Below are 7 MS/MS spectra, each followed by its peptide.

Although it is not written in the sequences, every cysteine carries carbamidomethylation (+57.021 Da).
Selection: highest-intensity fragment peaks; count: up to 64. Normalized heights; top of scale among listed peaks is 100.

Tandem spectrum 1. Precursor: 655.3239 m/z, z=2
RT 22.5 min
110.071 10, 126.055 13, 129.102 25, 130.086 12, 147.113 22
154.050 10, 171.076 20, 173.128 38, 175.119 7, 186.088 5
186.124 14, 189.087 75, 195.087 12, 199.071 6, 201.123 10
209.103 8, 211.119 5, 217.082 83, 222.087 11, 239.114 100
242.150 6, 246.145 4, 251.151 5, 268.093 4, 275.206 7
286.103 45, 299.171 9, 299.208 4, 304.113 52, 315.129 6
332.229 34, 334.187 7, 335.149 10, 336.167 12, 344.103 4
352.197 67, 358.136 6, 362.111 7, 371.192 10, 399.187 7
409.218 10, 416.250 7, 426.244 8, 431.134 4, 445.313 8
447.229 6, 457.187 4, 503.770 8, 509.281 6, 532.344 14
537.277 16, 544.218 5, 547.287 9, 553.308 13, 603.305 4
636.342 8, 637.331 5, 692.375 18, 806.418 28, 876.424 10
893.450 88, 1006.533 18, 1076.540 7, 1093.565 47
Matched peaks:
m/z 129.102: y1-H2O
m/z 130.086: y1-NH3
m/z 147.113: y1
m/z 173.128: internal SL-CO
m/z 186.124: internal GK
m/z 189.087: a2
m/z 199.071: b2-H2O
m/z 201.123: internal SL
m/z 217.082: b2
m/z 275.206: y2
m/z 286.103: b3-H2O
m/z 299.208: internal IGK
m/z 304.113: b3
m/z 332.229: y3
m/z 344.103: internal SNC-H2O
m/z 362.111: internal SNC
m/z 399.187: b4-H2O
m/z 445.313: y4
m/z 447.229: y8^2
m/z 503.770: y9^2
m/z 532.344: y5
m/z 547.287: y10^2
m/z 692.375: y6
m/z 806.418: y7
m/z 876.424: y8-NH3
m/z 893.450: y8
m/z 1006.533: y9
m/z 1076.540: y10-NH3
m/z 1093.565: y10
Best candidate: SESLSNCSIGKK (confident, 99%)
Precursor error: -0.9 ppm
Taxon: Homo sapiens
Precursor neutral mass: 1308.633 Da
Residues whose order the peaks leave open: S1-E2

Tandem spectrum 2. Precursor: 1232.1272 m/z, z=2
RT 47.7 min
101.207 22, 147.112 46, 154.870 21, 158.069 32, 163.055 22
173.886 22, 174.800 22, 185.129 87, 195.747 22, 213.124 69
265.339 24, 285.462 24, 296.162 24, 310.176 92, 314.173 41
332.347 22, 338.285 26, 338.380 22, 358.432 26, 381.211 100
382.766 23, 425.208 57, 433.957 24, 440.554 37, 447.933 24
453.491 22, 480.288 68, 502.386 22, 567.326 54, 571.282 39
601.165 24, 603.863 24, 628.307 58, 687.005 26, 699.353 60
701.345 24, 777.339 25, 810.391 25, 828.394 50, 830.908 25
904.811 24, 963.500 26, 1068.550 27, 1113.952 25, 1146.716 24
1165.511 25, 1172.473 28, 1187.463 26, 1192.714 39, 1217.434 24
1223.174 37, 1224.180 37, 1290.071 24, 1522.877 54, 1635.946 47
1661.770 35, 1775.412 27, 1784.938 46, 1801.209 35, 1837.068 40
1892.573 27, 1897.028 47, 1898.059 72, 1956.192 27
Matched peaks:
m/z 147.112: y1
m/z 185.129: a2
m/z 213.124: b2
m/z 296.162: b3-H2O
m/z 310.176: y2
m/z 314.173: b3
m/z 381.211: y3
m/z 425.208: b4-H2O
m/z 480.288: y4
m/z 571.282: b5
m/z 1068.550: b20-H2O^2
Best candidate: (ac)-AVTEQGAELSNEERNLLSVAYK (probable, 90%)
Precursor error: +4.4 ppm
Taxon: Homo sapiens
Precursor neutral mass: 2462.240 Da
Residues whose order the peaks leave open: A1-V2, E4-Q5, G6-S18

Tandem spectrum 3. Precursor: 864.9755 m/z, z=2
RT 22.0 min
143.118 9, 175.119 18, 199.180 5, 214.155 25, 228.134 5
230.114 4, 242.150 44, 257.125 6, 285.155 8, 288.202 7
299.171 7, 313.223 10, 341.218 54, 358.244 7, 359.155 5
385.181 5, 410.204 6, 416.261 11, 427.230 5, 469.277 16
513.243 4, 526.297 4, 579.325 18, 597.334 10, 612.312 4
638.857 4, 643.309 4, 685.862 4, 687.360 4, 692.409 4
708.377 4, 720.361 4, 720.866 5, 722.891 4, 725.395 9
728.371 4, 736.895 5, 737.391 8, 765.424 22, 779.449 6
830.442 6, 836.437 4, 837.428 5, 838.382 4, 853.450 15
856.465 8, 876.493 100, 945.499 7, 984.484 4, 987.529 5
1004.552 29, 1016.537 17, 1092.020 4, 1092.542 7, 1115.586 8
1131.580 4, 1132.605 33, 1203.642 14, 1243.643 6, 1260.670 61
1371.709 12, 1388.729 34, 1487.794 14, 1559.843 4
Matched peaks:
m/z 143.118: a1
m/z 175.119: y1
m/z 214.155: a2
m/z 228.134: internal VQ
m/z 242.150: b2
m/z 257.125: internal QQ
m/z 285.155: internal VQG
m/z 288.202: y2
m/z 299.171: internal AVQ
m/z 313.223: a3
m/z 341.218: b3
m/z 385.181: internal QGAQ
m/z 416.261: y3
m/z 427.230: b8^2
m/z 469.277: b4
m/z 526.297: b5
m/z 579.325: y4
m/z 597.334: b6
m/z 685.862: y12-H2O^2
m/z 692.409: y5
m/z 725.395: b7
m/z 853.450: b8
m/z 856.465: p-NH3^2
m/z 876.493: y7
m/z 987.529: y8-NH3
m/z 1004.552: y8
m/z 1115.586: y9-NH3
m/z 1132.605: y9
m/z 1203.642: y10
m/z 1243.643: y11-NH3
m/z 1260.670: y11
m/z 1371.709: y12-NH3
m/z 1388.729: y12
m/z 1487.794: y13
Best candidate: (ac)-KAVQGAQQPSLYQIR (probable, 95%)
Precursor error: +2.6 ppm
Taxon: Homo sapiens
Precursor neutral mass: 1727.936 Da
Residues whose order the peaks leave open: K1-A2, P9-S10

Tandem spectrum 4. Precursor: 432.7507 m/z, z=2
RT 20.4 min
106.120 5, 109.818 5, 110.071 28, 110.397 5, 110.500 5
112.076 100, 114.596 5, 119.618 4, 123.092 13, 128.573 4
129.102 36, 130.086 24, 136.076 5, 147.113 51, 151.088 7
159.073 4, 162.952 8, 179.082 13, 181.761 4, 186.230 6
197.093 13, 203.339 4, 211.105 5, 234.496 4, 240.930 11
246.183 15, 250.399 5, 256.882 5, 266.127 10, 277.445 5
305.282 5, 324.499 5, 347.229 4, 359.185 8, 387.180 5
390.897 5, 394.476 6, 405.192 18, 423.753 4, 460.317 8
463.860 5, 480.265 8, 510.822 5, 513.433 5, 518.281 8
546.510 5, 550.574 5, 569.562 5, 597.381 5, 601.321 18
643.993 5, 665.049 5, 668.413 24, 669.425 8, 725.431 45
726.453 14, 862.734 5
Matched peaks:
m/z 110.071: imm H
m/z 112.076: a1
m/z 129.102: y1-H2O
m/z 130.086: y1-NH3
m/z 147.113: y1
m/z 179.082: b2-H2O
m/z 197.093: b2
m/z 246.183: y2
m/z 266.127: internal GAH
m/z 347.229: y3
m/z 387.180: b4-H2O
m/z 405.192: b4
m/z 423.753: p-H2O^2
m/z 460.317: y4
m/z 518.281: b5
m/z 597.381: y5
m/z 601.321: b6-H2O
m/z 668.413: y6
m/z 725.431: y7
Best candidate: (ac)-PGAHLTVK (confident, 99%)
Precursor error: +0.4 ppm
Precursor neutral mass: 863.487 Da
Residues whose order the peaks leave open: none

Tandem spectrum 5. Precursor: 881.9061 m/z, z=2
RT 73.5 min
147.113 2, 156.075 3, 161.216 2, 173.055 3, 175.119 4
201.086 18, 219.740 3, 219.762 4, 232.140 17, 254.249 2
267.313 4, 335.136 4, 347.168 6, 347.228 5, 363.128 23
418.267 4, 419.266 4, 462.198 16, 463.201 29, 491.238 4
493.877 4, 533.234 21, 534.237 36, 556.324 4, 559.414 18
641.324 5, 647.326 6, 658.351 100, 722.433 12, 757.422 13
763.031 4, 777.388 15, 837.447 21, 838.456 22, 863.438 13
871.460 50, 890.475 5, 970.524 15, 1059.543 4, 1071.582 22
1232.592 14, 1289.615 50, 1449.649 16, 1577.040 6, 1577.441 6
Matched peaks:
m/z 175.119: y1
m/z 201.086: b2
m/z 232.140: y2
m/z 347.168: y3
m/z 641.324: y6-NH3
m/z 658.351: y6
m/z 757.422: y7
m/z 1232.592: y11
m/z 1289.615: y12
m/z 1449.649: y13
Best candidate: EALCGCSIN(deam)VPTLDGR (confident, 99%)
Precursor error: -2.8 ppm
Taxon: Homo sapiens
Precursor neutral mass: 1761.798 Da
Residues whose order the peaks leave open: E1-A2, C6-N9, P11-L13

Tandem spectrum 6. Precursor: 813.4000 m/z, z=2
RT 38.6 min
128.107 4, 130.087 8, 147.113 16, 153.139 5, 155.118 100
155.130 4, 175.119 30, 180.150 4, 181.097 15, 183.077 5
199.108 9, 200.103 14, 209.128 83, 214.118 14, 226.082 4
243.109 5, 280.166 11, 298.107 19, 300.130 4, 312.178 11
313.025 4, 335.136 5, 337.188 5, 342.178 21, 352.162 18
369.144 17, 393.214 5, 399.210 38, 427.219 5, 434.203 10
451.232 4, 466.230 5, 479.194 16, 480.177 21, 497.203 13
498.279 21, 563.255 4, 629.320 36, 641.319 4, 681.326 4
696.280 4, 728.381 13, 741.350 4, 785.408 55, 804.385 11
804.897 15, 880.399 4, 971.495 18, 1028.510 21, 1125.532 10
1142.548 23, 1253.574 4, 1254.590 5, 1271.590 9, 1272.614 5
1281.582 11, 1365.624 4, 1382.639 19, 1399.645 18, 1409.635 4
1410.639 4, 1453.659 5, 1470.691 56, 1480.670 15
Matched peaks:
m/z 128.107: a1
m/z 175.119: y1
m/z 200.103: internal AQ
m/z 209.128: b2-H2O
m/z 312.178: y2
m/z 337.188: b3-H2O
m/z 399.210: y3
m/z 466.230: b4-H2O
m/z 498.279: y4
m/z 629.320: y5
m/z 728.381: y6
m/z 785.408: y7
m/z 804.385: p-H2O^2
m/z 880.399: b8-H2O
m/z 971.495: y8
m/z 1028.510: y9
m/z 1125.532: y10-NH3
m/z 1142.548: y10
m/z 1253.574: y11-H2O
m/z 1271.590: y11
m/z 1382.639: y12-NH3
m/z 1399.645: y12
m/z 1453.659: y13-NH3
m/z 1470.691: y13
Best candidate: (ac)-LAQENGWGVMVSHR (confident, 99%)
Precursor error: +4.6 ppm
Taxon: Homo sapiens
Precursor neutral mass: 1624.785 Da
Residues whose order the peaks leave open: none

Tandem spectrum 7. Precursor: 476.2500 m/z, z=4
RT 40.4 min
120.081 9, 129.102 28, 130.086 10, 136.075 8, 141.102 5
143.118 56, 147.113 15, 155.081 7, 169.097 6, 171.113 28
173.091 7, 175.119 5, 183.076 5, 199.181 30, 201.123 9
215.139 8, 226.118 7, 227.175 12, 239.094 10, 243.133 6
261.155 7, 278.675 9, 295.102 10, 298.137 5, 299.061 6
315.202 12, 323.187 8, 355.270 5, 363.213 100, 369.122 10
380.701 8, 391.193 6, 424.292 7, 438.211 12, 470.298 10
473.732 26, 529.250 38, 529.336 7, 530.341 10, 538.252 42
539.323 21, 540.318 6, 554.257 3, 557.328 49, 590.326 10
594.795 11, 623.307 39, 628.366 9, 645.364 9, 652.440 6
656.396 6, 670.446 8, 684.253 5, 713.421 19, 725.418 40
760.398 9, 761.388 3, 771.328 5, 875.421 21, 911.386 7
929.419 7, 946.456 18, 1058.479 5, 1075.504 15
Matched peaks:
m/z 129.102: y1-H2O
m/z 130.086: y1-NH3
m/z 143.118: internal GI-CO
m/z 147.113: y1
m/z 171.113: internal GI
m/z 199.181: internal IL-CO
m/z 215.139: internal IE-CO
m/z 227.175: internal IL
m/z 243.133: internal IE
m/z 261.155: y2
m/z 323.187: y5^2
m/z 355.270: b3
m/z 380.701: y6^2
m/z 438.211: y7^2
m/z 470.298: b4
m/z 473.732: y8^2
m/z 529.250: y9-H2O^2
m/z 529.336: a5
m/z 530.341: y4
m/z 538.252: y9^2
m/z 539.323: b5-H2O
m/z 557.328: b5
m/z 594.795: y10^2
m/z 623.307: y11^2
m/z 645.364: y5
m/z 656.396: b6
m/z 713.421: b7
m/z 760.398: y6
m/z 875.421: y7
m/z 946.456: y8
m/z 1058.479: y9-NH3
m/z 1075.504: y9
Best candidate: KILDSVGIEADDDRLNK picked at isotope +1 (probable, 90%)
Taxon: Homo sapiens
Precursor neutral mass: 1900.971 Da (M+1 peak)
Residues whose order the peaks leave open: K1-L3, R14-L15

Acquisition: Sample: Homo sapiens. The digest was prepared with trypsin. Spectra were acquired by HCD fragmentation.